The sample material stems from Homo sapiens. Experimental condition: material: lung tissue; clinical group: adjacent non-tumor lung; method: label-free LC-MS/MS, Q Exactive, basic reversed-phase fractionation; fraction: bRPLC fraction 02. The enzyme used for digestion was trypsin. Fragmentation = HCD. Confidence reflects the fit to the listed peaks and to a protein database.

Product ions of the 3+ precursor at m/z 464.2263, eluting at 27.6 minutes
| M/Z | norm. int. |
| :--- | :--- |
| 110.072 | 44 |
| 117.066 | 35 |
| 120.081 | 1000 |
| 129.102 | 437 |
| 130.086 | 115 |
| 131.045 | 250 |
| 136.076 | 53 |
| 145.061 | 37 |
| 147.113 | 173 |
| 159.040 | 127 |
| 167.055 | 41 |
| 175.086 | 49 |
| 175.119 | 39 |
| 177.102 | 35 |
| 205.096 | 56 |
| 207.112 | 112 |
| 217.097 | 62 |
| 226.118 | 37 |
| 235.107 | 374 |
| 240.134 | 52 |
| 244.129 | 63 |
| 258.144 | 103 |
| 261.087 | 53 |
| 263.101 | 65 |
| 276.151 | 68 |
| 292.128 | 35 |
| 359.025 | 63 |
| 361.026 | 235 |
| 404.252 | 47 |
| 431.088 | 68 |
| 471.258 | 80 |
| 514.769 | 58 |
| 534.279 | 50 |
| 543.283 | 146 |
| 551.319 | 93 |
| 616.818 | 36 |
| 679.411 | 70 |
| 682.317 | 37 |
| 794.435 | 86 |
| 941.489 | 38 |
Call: (carb)-DFGSFDKFKEK (prob. 99%)
Calculated mass: 1389.6565 Da
Precursor mass error: +0.4 ppm
Intensity explained: 83%
Backbone bonds with an ion: 10 of 10
Organism: Homo sapiens
Residues whose order the peaks leave open: none
Marked peaks: y(1) = 147.113, y(2) = 276.151, y(3) = 404.252, y(4) = 551.319, y(5) = 679.411, y(6) = 794.435, y(7)(2+) = 471.258, y(8)(2+) = 514.769, y(9)(2+) = 543.283, y(10)(2+) = 616.818, b(1) = 159.040, y(1)-H2O = 129.102, y(1)-NH3 = 130.086, y(2)-H2O = 258.144, y(9)-H2O(2+) = 534.279, a(1) = 131.045, int. GS-CO = 117.066, int. GS = 145.061, int. FG-CO = 177.102, int. FG = 205.096, int. SF-CO = 207.112, int. SF-H2O = 217.097, int. SF = 235.107, int. DK = 244.129, int. FD = 263.101, int. FGS = 292.128, immonium F = 120.081